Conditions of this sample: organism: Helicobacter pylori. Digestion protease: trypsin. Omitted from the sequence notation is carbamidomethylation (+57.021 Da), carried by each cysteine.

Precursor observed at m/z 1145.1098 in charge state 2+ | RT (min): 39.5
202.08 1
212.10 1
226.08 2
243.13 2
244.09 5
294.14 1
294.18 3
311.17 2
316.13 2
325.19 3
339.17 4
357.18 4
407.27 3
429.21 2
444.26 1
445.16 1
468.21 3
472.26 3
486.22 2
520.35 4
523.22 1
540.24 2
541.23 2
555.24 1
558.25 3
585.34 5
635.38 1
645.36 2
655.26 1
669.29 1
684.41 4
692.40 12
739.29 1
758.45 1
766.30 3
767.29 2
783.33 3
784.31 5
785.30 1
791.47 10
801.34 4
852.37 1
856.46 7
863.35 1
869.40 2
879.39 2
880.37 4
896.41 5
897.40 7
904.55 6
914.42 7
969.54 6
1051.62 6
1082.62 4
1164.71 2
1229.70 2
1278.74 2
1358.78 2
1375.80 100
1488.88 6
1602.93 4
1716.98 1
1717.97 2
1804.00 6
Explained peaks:
  294.18 y(2)
  407.27 y(3)
  520.35 y(4)
  635.38 y(5)
  692.40 y(6)
  791.47 y(7)
  904.55 y(8)
  1051.62 y(9)
  1164.71 y(10)
  1278.74 y(11)
  1375.80 y(12)
  1488.88 y(13)
  1602.93 y(14)
  1716.98 y(15)
  1804.00 y(16)
  244.09 b(2)
  357.18 b(3)
  486.22 b(4)
  801.34 b(7)
  914.42 b(8)
  1358.78 y(12)-NH3
  226.08 b(2)-H2O
  339.17 b(3)-H2O
  468.21 b(4)-H2O
  555.24 b(5)-H2O
  669.29 b(6)-H2O
  783.33 b(7)-H2O
  784.31 b(7)-NH3
  896.41 b(8)-H2O
  897.40 b(8)-NH3
  202.08 internal SN
  212.10 internal PN
  243.13 internal LE
  316.13 internal SNN
  325.19 internal NIP
  429.21 internal SNNI
  445.16 internal ESNN
  472.26 internal PNLF
  585.34 internal PNLFI
  684.41 internal PNLFIV
  1717.97 y(15) M+1
Peptide matches:
- ENLESNNIPNLFIVGDILFK (very strong, 99%)
Modifications: none
Elemental formula: C105H165N25O32
Calculated monoisotopic mass: 2288.2052 Da
Precursor mass error: -0.1 ppm
Intensity explained: 82%
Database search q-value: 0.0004
Observed mass: 2288.205 Da
Order not fixed by the main ion series: E1-N2, F19-K20